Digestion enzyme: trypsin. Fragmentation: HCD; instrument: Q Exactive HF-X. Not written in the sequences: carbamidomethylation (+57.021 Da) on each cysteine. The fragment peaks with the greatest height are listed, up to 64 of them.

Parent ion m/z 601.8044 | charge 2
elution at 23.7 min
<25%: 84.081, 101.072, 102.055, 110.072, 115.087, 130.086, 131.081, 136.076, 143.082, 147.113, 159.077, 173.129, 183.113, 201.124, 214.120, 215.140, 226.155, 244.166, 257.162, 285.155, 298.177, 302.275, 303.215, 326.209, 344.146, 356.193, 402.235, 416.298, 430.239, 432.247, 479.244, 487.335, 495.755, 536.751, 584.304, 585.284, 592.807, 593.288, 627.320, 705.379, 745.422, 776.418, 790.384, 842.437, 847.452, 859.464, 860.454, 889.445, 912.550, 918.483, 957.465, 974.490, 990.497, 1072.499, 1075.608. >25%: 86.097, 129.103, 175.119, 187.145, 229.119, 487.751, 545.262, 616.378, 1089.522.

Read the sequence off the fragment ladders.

The neutral mass of the precursor (m/z 601.8044, 2+) is 1201.594 Da.

From a start of water plus a proton (19.018), the y ions read from the C-terminal end:
y1 147.113: +128.095 = K
y2 303.215: +156.102 = R
y3 416.298: +113.083 = L/I
y4 487.335: +71.037 = A
y5 616.378: +129.043 = E
y6 745.422: +129.044 = E
y7 859.464: +114.042 = N
y8 974.490: +115.026 = D
y9 1089.522: +115.032 = D
Mass difference, last y ion to MH+: 113.08 = L/I

b fragments, read from the N-terminus, starting with one proton (1.007):
b2 229.119: +228.112 = perhaps D + L/I, or E + V, or M + P (order unknown)
b3 344.146: +115.027 = D

Sequence matched: IDDNEEAIRK (theoretical mass 1201.594 Da). Note that the steps do not separate L from I.

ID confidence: 0.99
Assigned peaks:
mz,ion
84.081,imm K-NH3
86.097,imm L/I
102.055,imm E
129.103,y1-H2O
130.086,y1-NH3
147.113,y1
201.124,a2
229.119,b2
303.215,y2
344.146,b3
416.298,y3
430.239,y7++
487.335,y4
487.751,y8++
536.751,y9-NH3++
545.262,y9++
592.807,precursor-H2O++
593.288,precursor-NH3++
616.378,y5
745.422,y6
842.437,y7-NH3
859.464,y7
957.465,y8-NH3
974.490,y8
1072.499,y9-NH3
1089.522,y9